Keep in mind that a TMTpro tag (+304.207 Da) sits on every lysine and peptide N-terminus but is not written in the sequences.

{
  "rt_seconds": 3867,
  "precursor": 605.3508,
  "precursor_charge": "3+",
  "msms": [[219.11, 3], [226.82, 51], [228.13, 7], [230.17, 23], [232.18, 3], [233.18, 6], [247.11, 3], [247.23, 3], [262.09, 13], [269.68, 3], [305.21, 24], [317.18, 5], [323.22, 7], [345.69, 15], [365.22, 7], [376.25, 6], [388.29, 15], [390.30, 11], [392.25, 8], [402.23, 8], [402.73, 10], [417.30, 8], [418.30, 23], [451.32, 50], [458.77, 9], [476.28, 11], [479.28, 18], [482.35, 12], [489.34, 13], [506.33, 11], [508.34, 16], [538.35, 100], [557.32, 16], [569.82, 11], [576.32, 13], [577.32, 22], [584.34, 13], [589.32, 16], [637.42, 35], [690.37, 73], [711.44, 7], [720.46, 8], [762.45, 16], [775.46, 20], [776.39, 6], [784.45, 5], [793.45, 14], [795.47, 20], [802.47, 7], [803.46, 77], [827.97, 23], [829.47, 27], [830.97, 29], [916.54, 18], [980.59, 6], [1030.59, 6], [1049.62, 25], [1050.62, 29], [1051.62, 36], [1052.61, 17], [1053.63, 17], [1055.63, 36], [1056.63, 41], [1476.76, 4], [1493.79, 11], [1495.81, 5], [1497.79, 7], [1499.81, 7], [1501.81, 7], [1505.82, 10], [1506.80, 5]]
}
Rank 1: SSPGGLLNM(ox)VSK (confident)
Elemental formula: C66[13C]14H138N16[15N]4O24S; Precursor error: +2.3 ppm; Bonds covered: 9 of 11; Order not fixed by the main ion series: P3-G5
Identified fragments: 228.13 (int GGL), 269.68 (y2^2), 305.21 (intact tag), 392.25 (b1), 451.32 (y1), 479.28 (b2), 538.35 (y2), 637.42 (y3), 690.37 (b5), 720.46 (y4-64), 775.46 (a6), 784.45 (y4), 803.46 (b6), 916.54 (b7), 1030.59 (b8)

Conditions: The protease used was trypsin. Acquired on Orbitrap Fusion Lumos.